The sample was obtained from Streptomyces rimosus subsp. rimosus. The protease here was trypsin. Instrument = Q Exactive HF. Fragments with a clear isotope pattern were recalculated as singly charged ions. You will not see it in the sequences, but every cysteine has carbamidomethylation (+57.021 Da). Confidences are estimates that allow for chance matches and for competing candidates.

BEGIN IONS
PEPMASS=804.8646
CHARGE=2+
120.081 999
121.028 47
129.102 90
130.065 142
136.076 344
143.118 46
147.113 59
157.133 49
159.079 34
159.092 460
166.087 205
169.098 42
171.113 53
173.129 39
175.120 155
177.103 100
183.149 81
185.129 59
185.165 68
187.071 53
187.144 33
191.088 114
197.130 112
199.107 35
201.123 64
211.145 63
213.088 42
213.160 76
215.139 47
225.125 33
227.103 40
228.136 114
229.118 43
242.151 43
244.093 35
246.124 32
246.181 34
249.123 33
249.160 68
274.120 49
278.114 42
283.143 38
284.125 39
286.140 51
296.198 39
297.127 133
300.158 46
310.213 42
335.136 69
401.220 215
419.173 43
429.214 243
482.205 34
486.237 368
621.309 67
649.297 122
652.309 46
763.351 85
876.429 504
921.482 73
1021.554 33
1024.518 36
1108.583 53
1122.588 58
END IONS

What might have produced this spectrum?
1) (pyro)-QIGFGYNIYSWMF - very high, 99%

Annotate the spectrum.
120.081 is imm(F) | 136.076 is imm(Y) | 143.118 is IG-28 internal | 159.092 is imm(W) | 166.087 is y1 | 171.113 is IG internal | 197.130 is a2 | 225.125 is b2 | 228.136 is NI internal | 246.124 is SW-28 internal | 274.120 is SW internal | 278.114 is YN internal | 297.127 is y2 | 335.136 is GYN internal | 401.220 is a4 | 429.214 is b4 | 482.205 is FGYN internal | 486.237 is b5 | 621.309 is a6 | 649.297 is b6 | 763.351 is b7 | 876.429 is b8

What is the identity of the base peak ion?
m/z 120.081 is imm(F): the immonium ion of phenylalanine.